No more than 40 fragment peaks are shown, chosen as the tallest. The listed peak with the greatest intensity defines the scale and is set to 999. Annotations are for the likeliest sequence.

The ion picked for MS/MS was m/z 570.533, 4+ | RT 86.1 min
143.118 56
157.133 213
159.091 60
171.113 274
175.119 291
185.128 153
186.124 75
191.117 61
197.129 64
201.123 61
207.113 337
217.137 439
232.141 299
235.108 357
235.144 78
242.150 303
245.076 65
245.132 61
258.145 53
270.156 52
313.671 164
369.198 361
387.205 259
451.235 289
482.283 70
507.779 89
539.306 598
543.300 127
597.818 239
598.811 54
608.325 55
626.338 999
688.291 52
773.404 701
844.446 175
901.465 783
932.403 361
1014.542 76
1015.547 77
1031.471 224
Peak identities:
175.119 y1 +R
232.141 y2 +G
369.198 y3 +H
482.283 y4 +L
539.306 y5 +G
270.156 y5(2+)
626.338 y6 +S
313.671 y6(2+)
773.404 y7 +F
387.205 y7(2+)
844.446 y8 +A
901.465 y9 +G
451.235 y9(2+)
1014.542 y10 +L
507.779 y10(2+)
543.300 y11(2+) +A
245.132 b2 +ML
932.403 b8
1031.471 b9 +V
608.325 y6-H2O
207.113 b4-NH3(2+)
217.137 a2
143.118 int LG-CO
157.133 int AL-CO
171.113 int LG
185.128 int AL
186.124 int GK
235.108 int YA
242.150 int ALG
245.076 int ED
258.145 int KE
1015.547 y10 iso1
Likeliest peptide: MLGKEEDEVYALGAFSGLHGR
Confidence: 99%
PTMs: none
Formula: C100H155N27O32S
Calculated monoisotopic mass: 2278.1052 Da
Matched intensity: 93%
Cleavages seen: 14 of 20
Protein: Vanin 2 (VNN1, A0A5F5Q314)
Protein positions: 373-393
Organism: Equus caballus

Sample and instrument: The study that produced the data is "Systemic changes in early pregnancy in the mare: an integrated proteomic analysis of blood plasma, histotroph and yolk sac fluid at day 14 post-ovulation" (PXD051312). Species sampled: Equus caballus. The proteins had been digested by trypsin. Fragmentation type: HCD.